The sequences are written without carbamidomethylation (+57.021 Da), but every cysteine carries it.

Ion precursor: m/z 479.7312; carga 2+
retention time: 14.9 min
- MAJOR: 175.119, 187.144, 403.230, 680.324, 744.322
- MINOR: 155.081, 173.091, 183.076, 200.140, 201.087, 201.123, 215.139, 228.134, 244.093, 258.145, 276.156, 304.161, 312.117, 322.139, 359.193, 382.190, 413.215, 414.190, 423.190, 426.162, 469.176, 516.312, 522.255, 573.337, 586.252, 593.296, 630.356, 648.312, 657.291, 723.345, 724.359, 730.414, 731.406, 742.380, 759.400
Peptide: TLSAYM(+15.99)EK
Probability: 99%
Not ruled out: none
Modified residues: oxidation on M6
Elemental formula: C41H67N9O15S
Monoisotopic mass: 957.4477 Da
Explained intensity: 58%
Bond coverage: 5 of 7
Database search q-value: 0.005
Neutral mass: 957.448 Da
Order not shown by the fragments: T1-L2, E7-K8
Ions assigned: 187.144 a2+, 201.123 int(LS), 215.139 b2+, 258.145 y2-H2O+, 276.156 y2+, 322.139 int(SAY), 359.193 y3-CH4SO+, 423.190 y3+, 469.176 int(SAYM(+15.99)), 522.255 y4-CH4SO+, 586.252 y4+, 593.296 y5-CH4SO+, 657.291 y5+, 680.324 y6-CH4SO+, 744.322 y6+

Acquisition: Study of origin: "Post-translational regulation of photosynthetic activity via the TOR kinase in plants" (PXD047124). organism=Nicotiana benthamiana. The enzyme used for digestion was trypsin. Fragmentation was carried out by HCD, with Q Exactive as the instrument.